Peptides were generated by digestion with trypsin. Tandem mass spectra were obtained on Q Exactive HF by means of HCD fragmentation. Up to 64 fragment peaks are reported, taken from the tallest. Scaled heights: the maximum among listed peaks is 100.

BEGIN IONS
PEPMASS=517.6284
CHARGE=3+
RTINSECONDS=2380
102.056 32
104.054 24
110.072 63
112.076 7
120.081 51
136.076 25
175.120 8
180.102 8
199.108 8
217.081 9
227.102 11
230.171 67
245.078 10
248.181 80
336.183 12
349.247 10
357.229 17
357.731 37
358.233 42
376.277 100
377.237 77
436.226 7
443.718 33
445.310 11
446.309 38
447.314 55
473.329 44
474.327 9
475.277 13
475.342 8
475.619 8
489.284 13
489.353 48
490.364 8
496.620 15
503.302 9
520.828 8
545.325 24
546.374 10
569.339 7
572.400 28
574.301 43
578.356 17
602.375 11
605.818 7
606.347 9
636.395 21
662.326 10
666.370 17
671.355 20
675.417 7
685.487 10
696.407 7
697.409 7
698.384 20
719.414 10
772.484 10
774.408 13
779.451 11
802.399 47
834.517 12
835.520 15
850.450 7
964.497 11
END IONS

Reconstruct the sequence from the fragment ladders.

With m/z 517.6284 and charge 3+, the precursor has a neutral mass of 1549.863 Da.

y-ion ladder, read starting at the C-terminus, from H2O plus a proton (19.018):
y1 376.277: +357.259 = K(+229.16)
y2 489.353: +113.076 = L/I
y3 636.395: +147.042 = M(+15.99)
From: last y ion; to: whole peptide (MH+); difference: 914.48 = an unresolved gap

b ladder, starting at 1.007 for a proton, read from the N-terminus:
b1 358.233: +357.226 = Q with the terminal +229.16
b3 574.301: +216.068 = perhaps D + T, or E + S (order unknown)
b4 671.355: +97.054 = P
b5 802.399: +131.044 = M

Given the precursor mass, the b ion at 802.399 and the y ion at 636.395 break bonds that are 113.08 apart: L/I

Putting the steps together: [TMT6plex]-Q<gap 216.068>PMLM[Oxidation]LK[TMT6plex]. This is not a full sequence. L is written for L/I.

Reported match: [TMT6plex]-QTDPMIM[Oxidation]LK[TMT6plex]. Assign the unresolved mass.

216.068 Da is TD, whose residues add up to 216.075.
The whole peptide comes to 1549.861 Da, against 1549.863 measured.

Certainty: confident
Fragment matches:
ion	m/z
y1	376.28
tag ion	230.17
y2	489.35
b5	802.40
b3	574.30
b1	358.23
y3-64	572.40
immonium M	104.05
y3	636.40
b4	671.36
y6^2+	489.28